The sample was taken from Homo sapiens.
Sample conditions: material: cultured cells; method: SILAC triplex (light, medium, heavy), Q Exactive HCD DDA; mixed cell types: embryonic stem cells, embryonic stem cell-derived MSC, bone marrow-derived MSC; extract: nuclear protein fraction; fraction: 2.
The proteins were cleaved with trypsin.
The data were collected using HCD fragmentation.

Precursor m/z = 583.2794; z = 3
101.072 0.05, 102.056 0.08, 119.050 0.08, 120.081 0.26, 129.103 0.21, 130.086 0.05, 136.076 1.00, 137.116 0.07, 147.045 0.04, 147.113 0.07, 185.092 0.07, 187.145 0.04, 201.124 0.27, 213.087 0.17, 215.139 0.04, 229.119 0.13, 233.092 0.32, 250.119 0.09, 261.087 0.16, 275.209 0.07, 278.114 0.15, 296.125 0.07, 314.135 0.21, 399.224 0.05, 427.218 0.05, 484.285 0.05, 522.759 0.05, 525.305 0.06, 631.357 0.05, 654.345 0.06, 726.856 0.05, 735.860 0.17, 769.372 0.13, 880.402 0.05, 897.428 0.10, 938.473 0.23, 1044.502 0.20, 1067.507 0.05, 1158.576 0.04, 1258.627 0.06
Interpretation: YNPDTLFQDESYKK [almost certain, 99%]
Calculated mass: 1746.8101 Da
Mass error: +3.6 ppm
Share of listed intensity explained: 73%
From protein: Chromodomain-helicase-DNA-binding protein 8 (CHD8, Q9HCK8)
Organism: Homo sapiens
Measured neutral mass: 1746.816 Da
Order not fixed by the main ion series: Y1-N2, P3-D4, T5-L6, S11-Y12
Fragment ions: 101.072: Imm-Q, 102.056: Imm-E, 120.081: Imm-F, 129.103: y1-H2O, 130.086: y1-NH3, 136.076: Imm-Y, 147.113: y1, 185.092: int(PD-CO), 187.145: int(TL-CO), 213.087: int(PD), 215.139: int(TL), 250.119: a2, 261.087: b2-NH3, 275.209: y2, 278.114: b2, 296.125: int(PDT-H2O), 314.135: int(PDT), 427.218: int(PDTL), 522.759: y8++, 525.305: y4, 654.345: y5, 726.856: y12-H2O++, 735.860: y12++, 769.372: y6, 880.402: y7-NH3, 897.428: y7, 1044.502: y8, 1258.627: y10